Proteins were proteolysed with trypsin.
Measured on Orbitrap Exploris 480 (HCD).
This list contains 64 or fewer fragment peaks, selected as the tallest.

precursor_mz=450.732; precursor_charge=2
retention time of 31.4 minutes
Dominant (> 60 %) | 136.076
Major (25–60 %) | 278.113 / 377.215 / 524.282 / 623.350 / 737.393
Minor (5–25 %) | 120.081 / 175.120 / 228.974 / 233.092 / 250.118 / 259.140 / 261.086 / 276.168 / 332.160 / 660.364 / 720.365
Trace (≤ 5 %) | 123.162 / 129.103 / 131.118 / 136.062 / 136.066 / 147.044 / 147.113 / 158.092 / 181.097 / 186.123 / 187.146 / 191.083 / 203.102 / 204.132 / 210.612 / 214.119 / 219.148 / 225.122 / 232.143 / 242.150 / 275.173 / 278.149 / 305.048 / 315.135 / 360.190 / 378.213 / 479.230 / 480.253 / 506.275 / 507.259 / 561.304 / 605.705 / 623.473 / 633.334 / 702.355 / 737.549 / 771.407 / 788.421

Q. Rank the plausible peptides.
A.
1) YNVFTTR, near certain

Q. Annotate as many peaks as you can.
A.
- 136.076: Y immonium
- 524.282: y4
- 623.350: y5
- 278.113: b2
- 377.215: y3
- 737.393: y6
- 261.086: b2-NH3
- 175.120: y1
- 720.365: y6-NH3
- 250.118: a2
- 120.081: F immonium
- 276.168: y2
- 259.140: y2-NH3
- 158.092: y1-NH3
- 360.190: y3-NH3
- 186.123: int. NV-CO
- 507.259: y4-NH3
- 214.119: int. NV
- 506.275: y4-H2O
- 203.102: int. TT

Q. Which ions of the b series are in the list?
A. b2.

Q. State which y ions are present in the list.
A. y1, y2, y3, y4, y5 and y6.

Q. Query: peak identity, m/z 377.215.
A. The ion observed at m/z 377.215 is y3. It represents the last 3 residues (TTR), charge 1+.